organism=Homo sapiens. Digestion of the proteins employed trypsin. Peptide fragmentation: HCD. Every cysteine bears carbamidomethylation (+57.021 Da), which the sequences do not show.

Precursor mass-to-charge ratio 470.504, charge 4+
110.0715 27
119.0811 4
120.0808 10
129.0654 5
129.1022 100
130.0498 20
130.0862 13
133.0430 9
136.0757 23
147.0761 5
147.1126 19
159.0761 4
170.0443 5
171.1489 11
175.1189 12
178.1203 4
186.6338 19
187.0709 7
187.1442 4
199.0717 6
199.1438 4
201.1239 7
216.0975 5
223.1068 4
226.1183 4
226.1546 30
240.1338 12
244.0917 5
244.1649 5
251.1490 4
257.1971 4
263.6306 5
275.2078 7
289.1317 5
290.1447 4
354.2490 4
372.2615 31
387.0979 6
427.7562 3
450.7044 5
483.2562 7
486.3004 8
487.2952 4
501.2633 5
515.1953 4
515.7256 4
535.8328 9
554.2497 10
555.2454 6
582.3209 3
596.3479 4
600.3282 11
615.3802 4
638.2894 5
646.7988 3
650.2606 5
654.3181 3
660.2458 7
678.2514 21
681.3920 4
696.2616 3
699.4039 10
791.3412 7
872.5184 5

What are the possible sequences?
EDCKYIVVEKKDPKK
ID confidence: 99%
Runners-up: nothing close

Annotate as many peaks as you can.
[(147.1126, "y1"), (275.2078, "y2"), (372.2615, "y3"), (186.6338, "y3^2"), (487.2952, "y4"), (615.3802, "y5"), (872.5184, "y7"), (486.3004, "y8^2"), (535.8328, "y9^2"), (696.2616, "b5"), (129.1022, "y1-H2O"), (130.0862, "y1-NH3"), (257.1971, "y2-H2O"), (354.2490, "y3-H2O"), (178.1203, "y3-NH3^2"), (427.7562, "y7-H2O^2"), (387.0979, "b3-H2O"), (515.1953, "b4-H2O"), (678.2514, "b5-H2O"), (791.3412, "b6-H2O"), (501.2633, "internal EKKD"), (133.0430, "imm. C(cam)"), (136.0757, "imm. Y")]

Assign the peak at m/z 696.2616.
m/z 696.2616 corresponds to b5, i.e. the first 5 residues (EDCKY), charge 1+.

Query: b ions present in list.
b5.

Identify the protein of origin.
Beta-microseminoprotein (MSMB, P08118), residues 91 to 105.